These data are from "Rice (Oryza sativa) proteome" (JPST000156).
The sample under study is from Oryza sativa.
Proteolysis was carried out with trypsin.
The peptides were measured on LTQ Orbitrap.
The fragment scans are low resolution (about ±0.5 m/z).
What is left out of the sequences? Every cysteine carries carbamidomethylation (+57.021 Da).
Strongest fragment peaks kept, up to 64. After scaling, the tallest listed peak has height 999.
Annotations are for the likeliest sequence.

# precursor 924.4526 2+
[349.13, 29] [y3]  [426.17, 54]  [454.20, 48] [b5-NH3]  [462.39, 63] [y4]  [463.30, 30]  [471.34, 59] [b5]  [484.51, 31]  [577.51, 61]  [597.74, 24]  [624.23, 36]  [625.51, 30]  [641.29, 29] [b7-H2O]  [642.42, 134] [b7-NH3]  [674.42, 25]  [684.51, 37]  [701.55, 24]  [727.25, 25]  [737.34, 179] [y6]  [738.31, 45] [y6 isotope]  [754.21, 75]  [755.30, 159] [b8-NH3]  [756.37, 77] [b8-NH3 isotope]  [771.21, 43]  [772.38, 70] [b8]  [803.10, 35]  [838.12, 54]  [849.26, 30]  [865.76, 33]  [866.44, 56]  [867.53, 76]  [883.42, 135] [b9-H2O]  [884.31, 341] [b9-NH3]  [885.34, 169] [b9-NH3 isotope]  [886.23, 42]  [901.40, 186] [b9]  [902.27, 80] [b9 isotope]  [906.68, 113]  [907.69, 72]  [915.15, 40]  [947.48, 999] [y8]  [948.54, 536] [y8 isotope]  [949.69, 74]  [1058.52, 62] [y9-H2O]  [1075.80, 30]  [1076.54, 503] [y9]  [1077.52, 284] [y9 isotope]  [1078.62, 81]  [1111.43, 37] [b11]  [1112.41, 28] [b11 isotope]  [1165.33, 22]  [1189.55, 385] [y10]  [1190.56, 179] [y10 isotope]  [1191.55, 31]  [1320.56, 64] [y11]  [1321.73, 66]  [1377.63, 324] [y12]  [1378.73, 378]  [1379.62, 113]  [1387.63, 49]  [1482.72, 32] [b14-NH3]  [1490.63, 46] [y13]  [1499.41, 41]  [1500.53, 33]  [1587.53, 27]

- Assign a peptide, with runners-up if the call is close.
  VGSNIGMLEPICDLSSR
P(correct): 0.99

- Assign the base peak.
  Peak m/z 947.48 -> y8: the last 8 residues (PICDLSSR), charge 1+.